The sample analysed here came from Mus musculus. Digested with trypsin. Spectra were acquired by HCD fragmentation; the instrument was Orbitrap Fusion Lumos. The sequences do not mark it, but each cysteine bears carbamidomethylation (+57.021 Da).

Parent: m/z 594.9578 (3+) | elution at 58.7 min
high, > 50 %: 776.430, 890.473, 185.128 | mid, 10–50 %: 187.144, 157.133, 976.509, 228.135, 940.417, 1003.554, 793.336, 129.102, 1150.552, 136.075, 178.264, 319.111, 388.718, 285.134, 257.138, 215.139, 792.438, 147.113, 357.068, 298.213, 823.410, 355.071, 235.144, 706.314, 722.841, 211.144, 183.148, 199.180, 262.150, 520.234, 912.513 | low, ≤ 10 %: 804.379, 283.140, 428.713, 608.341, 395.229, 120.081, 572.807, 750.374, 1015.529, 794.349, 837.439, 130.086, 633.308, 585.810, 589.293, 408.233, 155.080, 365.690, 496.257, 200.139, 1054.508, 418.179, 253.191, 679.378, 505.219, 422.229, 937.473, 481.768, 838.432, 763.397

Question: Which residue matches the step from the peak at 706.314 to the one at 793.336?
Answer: With a residue mass of 87.032, serine (S) matches the gap of 87.022.

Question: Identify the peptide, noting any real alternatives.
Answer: {"HFGYKPLFSWEESR": "almost certain"}

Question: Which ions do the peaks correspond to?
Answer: [(262.150, "y2+"), (520.234, "y4+"), (706.314, "y5+"), (793.336, "y6+"), (940.417, "y7+"), (1150.552, "y9+"), (823.410, "y13++"), (285.134, "b2+"), (505.219, "b4+"), (633.308, "b5+"), (365.690, "b6++"), (422.229, "b7++"), (257.138, "a2+"), (589.293, "precursor-NH3+++"), (496.257, "internal FGYK"), (120.081, "F immonium"), (136.075, "Y immonium")]
Likely co-fragmented peptide: ALINPANVTFK (2+, m/z 594.34): y1+ 147.113, b2+ 185.128, b3+ 298.213, y3+ 395.229, y5+ 608.341, y6+ 679.378, y7+ 776.430, y8+ 890.473, y9+ 1003.554